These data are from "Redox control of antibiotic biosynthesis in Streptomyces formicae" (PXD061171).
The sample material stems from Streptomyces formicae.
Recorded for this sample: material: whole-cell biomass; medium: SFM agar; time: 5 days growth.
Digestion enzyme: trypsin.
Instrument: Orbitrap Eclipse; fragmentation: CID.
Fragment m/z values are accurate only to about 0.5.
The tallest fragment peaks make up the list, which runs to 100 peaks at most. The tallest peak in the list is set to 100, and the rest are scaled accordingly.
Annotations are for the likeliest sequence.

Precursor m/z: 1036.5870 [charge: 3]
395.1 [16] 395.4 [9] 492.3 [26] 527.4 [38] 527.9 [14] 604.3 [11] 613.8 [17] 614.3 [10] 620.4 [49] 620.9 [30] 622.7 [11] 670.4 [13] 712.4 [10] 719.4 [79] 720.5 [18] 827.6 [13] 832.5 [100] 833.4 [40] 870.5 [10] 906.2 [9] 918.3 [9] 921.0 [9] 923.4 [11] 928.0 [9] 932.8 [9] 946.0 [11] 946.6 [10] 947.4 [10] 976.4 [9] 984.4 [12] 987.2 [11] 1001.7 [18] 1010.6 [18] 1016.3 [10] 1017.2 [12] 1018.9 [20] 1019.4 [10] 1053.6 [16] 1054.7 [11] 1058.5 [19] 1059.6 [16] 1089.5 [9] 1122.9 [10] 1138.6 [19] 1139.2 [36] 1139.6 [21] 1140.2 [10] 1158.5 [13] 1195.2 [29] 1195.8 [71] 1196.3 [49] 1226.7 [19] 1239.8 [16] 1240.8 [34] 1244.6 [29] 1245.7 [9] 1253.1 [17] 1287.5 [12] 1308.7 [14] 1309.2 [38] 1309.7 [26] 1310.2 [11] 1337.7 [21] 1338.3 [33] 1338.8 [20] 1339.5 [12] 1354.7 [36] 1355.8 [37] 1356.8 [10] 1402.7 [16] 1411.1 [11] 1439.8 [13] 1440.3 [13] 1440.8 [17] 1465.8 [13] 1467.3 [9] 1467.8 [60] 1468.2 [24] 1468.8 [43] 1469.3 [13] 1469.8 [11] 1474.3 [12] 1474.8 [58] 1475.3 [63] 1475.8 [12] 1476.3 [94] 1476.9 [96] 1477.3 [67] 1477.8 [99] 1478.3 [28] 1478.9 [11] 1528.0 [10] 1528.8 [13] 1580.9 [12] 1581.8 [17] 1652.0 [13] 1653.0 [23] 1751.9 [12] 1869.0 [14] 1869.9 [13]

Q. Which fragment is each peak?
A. 492.3 [y4+], 1053.6 [y6+ +K(tmtpro)E], 527.4 [y6++], 1239.8 [y8+ +AD], 620.4 [y8++], 1354.7 [y9+ +D], 1467.8 [y10+ +L], 1580.9 [y11+ +I], 1652.0 [y12+ +A], 932.8 [y14++ +LV], 1138.6 [y18++], 1195.2 [y19++ +L], 1253.1 [y20++ +D], 1309.7 [y21++ +L], 604.3 [b3+ +(tmtpro)-EGL], 719.4 [b4+ +D], 832.5 [b5+ +L], 1058.5 [b7+ +PE], 1244.6 [b9+ +VS], 1528.0 [b12+ +LVA], 1869.0 [b15+ +ILD], 1308.7 [b19++], 1467.3 [b22++ +GFL], 1139.6 [b8-H2O+], 1226.7 [b9-H2O+], 720.5 [b4+ M+1], 833.4 [b5+ M+1], 1054.7 [y6+ M+1], 1245.7 [b9+ M+1], 1355.8 [y9+ M+1], 1869.9 [b15+ M+1]

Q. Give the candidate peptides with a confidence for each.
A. (tmtpro)-EGLDLPEVSLVAILDADK(tmtpro)EGFLR
Certainty: 0.99